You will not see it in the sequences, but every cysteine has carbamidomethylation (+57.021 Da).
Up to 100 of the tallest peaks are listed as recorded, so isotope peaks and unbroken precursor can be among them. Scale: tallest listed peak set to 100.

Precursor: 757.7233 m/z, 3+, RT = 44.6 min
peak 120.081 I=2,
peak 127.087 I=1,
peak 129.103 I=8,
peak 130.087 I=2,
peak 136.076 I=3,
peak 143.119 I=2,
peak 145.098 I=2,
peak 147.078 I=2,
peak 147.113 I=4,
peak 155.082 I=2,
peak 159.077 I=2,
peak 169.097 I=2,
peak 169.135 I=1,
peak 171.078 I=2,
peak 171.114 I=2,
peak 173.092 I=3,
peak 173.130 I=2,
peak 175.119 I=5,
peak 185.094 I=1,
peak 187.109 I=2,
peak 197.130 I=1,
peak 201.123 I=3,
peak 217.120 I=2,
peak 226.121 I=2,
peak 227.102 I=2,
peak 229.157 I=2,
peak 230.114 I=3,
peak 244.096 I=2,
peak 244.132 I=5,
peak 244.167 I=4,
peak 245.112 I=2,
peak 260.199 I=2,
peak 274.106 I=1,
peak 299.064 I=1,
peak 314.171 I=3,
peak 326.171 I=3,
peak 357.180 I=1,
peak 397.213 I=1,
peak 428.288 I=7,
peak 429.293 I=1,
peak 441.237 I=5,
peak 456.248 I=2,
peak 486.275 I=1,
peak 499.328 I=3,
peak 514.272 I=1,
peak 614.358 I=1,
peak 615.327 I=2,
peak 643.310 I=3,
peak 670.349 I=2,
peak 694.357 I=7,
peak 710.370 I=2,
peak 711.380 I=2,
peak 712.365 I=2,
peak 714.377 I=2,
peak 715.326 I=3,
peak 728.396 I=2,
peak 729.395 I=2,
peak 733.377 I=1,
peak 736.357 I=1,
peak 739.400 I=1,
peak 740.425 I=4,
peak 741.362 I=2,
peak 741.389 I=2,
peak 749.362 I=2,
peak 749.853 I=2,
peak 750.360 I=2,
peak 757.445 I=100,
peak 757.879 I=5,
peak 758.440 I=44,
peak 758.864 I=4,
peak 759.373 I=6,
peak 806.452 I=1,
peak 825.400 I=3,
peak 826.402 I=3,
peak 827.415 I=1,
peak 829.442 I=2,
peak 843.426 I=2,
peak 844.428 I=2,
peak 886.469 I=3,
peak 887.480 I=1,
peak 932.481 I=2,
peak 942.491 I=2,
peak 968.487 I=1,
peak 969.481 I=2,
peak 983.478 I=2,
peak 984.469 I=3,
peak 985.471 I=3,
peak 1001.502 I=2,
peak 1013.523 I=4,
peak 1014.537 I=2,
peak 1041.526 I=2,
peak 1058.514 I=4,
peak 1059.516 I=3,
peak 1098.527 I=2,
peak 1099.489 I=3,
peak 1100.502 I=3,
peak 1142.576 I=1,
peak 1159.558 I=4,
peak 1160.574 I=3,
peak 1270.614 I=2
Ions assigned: y_1-H2O 129.103; y_1-NH3 130.087; y_1 147.113; y_2 260.199; TGD internal 274.106; y_4 428.288; y_4 13C 429.293; y_5 499.328; y_6 614.358; y_7-H2O 710.370; y_7 728.396; y_7 13C 729.395; b_7-H2O 825.400; b_7-H2O 13C 826.402; y_8 829.442; b_7 843.426; b_7 13C 844.428; y_9 886.469; y_9 13C 887.480; b_8 942.491; y_10-H2O 983.478; y_10-NH3 984.469; y_10-NH3 13C 985.471; y_10 1001.502; b_9 1013.523; y_11 1058.514; y_11 13C 1059.516; y_12 1159.558
Top candidate: LKEQNETVAVTGDGTNDAPALK
ID confidence: 99%
Elemental formula: C95H159N27O37 | Monoisotopic mass: 2270.1390 Da | Share of listed intensity explained: 20% | Bond coverage: 14 of 21 | Source protein: Calcium-transporting ATPase (PMC1, A0ABP0DI18) | Position in protein: 979-1000 | Observed mass: 2270.148 Da | Order taken from the database: L1-T7, P19-A20

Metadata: The material is from Sporothrix sp. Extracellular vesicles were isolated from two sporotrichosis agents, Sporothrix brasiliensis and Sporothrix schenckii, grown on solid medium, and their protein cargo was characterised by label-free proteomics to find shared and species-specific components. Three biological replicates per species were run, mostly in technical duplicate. Digestion of the proteins employed trypsin. Fragment spectra were generated by HCD and measured on Orbitrap Exploris 480.